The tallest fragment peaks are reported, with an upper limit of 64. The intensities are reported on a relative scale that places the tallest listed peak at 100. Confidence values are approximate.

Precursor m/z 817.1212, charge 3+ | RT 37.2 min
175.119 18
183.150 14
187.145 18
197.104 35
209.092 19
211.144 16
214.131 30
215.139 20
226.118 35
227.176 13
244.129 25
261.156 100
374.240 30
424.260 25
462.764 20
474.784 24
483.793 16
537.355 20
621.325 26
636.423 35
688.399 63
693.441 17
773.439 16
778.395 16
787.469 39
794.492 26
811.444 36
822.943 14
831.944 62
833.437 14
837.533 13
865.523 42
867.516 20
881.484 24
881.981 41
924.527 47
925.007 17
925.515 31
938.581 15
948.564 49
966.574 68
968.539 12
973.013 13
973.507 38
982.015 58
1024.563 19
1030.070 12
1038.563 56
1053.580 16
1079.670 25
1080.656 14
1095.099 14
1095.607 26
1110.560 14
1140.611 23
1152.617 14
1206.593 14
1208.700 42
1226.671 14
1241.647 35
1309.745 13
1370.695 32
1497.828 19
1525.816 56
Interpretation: GRPILVGTATIETSEHVSNLLNK
Reliability: confident
Other contenders: n/a
PTMs: none
Elemental formula: C106H181N31O35
Calculated monoisotopic mass: 2448.3336 Da
Intensity explained: 86%
Backbone bonds with an ion: 19 of 22
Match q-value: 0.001
Neutral mass: 2448.342 Da
Peptide ends: one end was not made by the enzyme
Residues the ladder does not order: G1-R2, P3-I4, N22-K23
Annotation:
ion	m/z
int. PI-CO	183.15
int. TI-CO	187.15
b2-NH3	197.10
int. PI	211.14
b2	214.13
int. TI	215.14
int. IL	227.18
y2-NH3	244.13
y2	261.16
y3	374.24
b4	424.26
y8^2+	462.76
b10-H2O^2+	474.78
b10^2+	483.79
b5	537.36
y11^2+	621.33
b6	636.42
y6	688.40
b7	693.44
y7	787.47
b8	794.49
precursor-NH3^3+	811.44
b16-H2O^2+	822.94
b16^2+	831.94
a9	837.53
b9	865.52
b17^2+	881.48
b17^2+ 13C	881.98
y8	924.53
b18^2+	925.01
b18^2+ 13C	925.52
a10	938.58
b10-H2O	948.56
b10	966.57
b19-H2O^2+	973.01
b19-NH3^2+	973.51
b19^2+	982.02
b20^2+	1038.56
y9	1053.58
b11	1079.67
b21^2+	1095.10
b21^2+ 13C	1095.61
y10	1140.61
b12	1208.70
y11	1241.65
b13	1309.75
y12	1370.70
a15	1497.83
b15	1525.82

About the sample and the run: Enzymatic digestion was performed using trypsin. Note that the instrument was Q Exactive.